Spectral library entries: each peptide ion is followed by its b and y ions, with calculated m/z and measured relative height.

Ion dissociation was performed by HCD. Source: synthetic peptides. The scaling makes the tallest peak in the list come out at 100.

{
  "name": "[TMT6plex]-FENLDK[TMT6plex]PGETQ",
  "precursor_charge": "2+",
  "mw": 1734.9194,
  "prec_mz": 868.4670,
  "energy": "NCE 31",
  "mass": [147.076, 248.124, 377.239, 506.281, 531.241, 603.350, 620.324, 651.877, 680.387, 733.408, 744.909, 795.432, 848.435, 888.499, 1003.526, 1116.610, 1205.693, 1230.653, 1359.695],
  "intensity": [2, 2, 14, 19, 21, 40, 14, 4, 8, 12, 52, 30, 100, 69, 12, 5, 11, 9, 7],
  "ann": ["y1", "y2", "b1", "b2", "y5", "b6^2", "b3", "b7^2", "b8^2", "b4", "b9^2", "b10^2", "b5", "y6", "y7", "y8", "b6", "y9", "y10"]
}

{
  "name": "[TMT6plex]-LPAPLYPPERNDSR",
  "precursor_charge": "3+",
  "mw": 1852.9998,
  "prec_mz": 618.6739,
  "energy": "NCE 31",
  "mass": [175.119, 262.151, 324.165, 343.254, 485.739, 511.344, 567.270, 672.339, 721.481, 756.384, 796.935, 840.451, 873.417, 884.544, 970.470],
  "intensity": [5, 82, 3, 27, 7, 9, 1, 4, 11, 39, 100, 4, 2, 9, 3],
  "ann": ["y1", "y2", "y5^2", "b1", "y8^2", "b3", "y9^2", "y11^2", "b5", "y13^2", "b12^2", "b13^2", "y7", "b6", "y8"]
}

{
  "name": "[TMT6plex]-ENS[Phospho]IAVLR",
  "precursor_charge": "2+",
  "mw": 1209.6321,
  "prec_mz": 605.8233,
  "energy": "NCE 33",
  "mass": [175.119, 288.203, 359.213, 387.271, 458.309, 473.256, 571.393, 824.375, 852.434, 923.444, 1036.528],
  "intensity": [100, 21, 25, 15, 19, 9, 28, 11, 2, 9, 3],
  "ann": ["y1", "y2", "b1", "y3", "y4", "b2", "y5", "b5", "y7", "b6", "b7"]
}

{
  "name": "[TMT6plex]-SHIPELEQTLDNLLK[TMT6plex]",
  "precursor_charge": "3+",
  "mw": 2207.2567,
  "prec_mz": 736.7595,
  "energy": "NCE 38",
  "mass": [284.176, 317.202, 332.703, 376.276, 397.224, 453.766, 454.261, 489.360, 518.287, 567.345, 582.317, 602.444, 632.840, 664.398, 716.487, 746.896, 793.441, 803.917, 831.514, 906.525, 944.598, 1035.567, 1045.646, 1163.626, 1173.704],
  "intensity": [4, 5, 4, 49, 33, 18, 63, 61, 19, 100, 14, 15, 5, 1, 19, 4, 14, 1, 25, 9, 9, 12, 5, 2, 2],
  "ann": ["b3^2", "b1", "b4^2", "y1", "b5^2", "b6^2", "b2", "y2", "b7^2", "b3", "b8^2", "y3", "b9^2", "b4", "y4", "b11^2", "b5", "b12^2", "y5", "b6", "y6", "b7", "y7", "b8", "y8"]
}

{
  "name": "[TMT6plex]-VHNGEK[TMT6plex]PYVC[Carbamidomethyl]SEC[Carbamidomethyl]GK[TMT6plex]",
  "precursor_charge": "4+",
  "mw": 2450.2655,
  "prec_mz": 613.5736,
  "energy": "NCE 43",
  "mass": [233.652, 290.674, 297.168, 319.185, 329.239, 361.689, 375.226, 376.276, 383.706, 407.577, 433.297, 461.931, 466.298, 494.954, 562.335, 577.308, 580.340, 593.328, 610.861, 637.362, 692.393, 722.370, 741.927, 766.405, 809.402, 821.942, 969.433, 1068.502],
  "intensity": [13, 23, 8, 34, 38, 2, 54, 26, 26, 17, 100, 8, 35, 2, 77, 1, 7, 70, 6, 5, 23, 15, 10, 14, 16, 2, 7, 1],
  "ann": ["b2^2", "b3^2", "y3^2", "b4^2", "b1", "y4^2", "b6^3", "y1", "b5^2", "b7^3", "y2", "b8^3", "b2", "b9^3", "b6^2", "b11^3", "b3", "y3", "b7^2", "b4", "b8^2", "y4", "b9^2", "b5", "y5", "b10^2", "y6", "y7"]
}

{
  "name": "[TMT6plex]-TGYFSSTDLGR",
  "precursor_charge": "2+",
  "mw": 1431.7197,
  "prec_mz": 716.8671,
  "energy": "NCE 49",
  "mass": [175.119, 232.140, 331.218, 345.224, 388.239, 460.251, 551.303, 561.299, 648.331, 698.371, 735.363, 785.403, 872.435, 882.432, 1088.510],
  "intensity": [100, 23, 25, 96, 44, 4, 50, 1, 1, 15, 2, 4, 2, 1, 1],
  "ann": ["y1", "y2", "b1", "y3", "b2", "y4", "b3", "y5", "y6", "b4", "y7", "b5", "b6", "y8", "b8"]
}